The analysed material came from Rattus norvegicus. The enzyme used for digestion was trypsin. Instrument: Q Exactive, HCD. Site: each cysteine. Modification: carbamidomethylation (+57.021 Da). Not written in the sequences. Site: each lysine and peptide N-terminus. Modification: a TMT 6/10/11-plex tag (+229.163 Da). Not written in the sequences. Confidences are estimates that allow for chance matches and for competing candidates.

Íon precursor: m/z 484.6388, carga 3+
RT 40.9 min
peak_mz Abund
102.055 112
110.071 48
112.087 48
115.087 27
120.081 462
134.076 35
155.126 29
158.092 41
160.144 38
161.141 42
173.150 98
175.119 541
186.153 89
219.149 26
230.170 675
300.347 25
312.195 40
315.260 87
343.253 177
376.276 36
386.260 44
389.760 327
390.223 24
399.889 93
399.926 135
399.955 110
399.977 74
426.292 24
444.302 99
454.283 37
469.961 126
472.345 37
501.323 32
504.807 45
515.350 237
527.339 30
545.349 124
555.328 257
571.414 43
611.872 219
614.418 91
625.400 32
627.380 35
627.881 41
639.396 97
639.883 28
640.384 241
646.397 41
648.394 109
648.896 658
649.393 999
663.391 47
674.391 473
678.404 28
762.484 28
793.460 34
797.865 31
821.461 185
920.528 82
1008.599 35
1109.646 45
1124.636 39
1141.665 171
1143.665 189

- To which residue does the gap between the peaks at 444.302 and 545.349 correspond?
  The gap equals 101.047 and corresponds to threonine (T), which has a residue mass of 101.048.

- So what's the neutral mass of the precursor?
  Mass (neutral) 1450.895 Da, computed as (m/z − 1.00728) × 3.

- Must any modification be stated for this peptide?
  No, nothing to report.

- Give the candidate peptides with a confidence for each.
  1. LTTEFVKR (confidence 99%)

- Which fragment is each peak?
  tag ion at 230.170, y1 at 175.119, b4 at 674.391, immonium F at 120.081, y4^2+ at 389.760, y7^2+ at 555.328, y2-NH3 at 515.350, b5 at 821.461, b1 at 343.253, b3 at 545.349, immonium E at 102.055, b2 at 444.302, b7^2+ at 639.396, y3-NH3 at 614.418, a1 at 315.260, b6 at 920.528, immonium R-NH3 at 112.087, y7 at 1109.646, y6^2+ at 504.807, a4 at 646.397, y1-NH3 at 158.092, y5^2+ at 454.283, y6 at 1008.599, a5 at 793.460, b3-H2O at 527.339, b2-H2O at 426.292

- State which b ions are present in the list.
  b1, b2, b3, b4, b5, b6 and b7.

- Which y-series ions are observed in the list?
  y1, y4, y5, y6 and y7.

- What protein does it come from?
  Mannosyl-oligosaccharide glucosidase (Mogs, O88941), residues 167 to 174.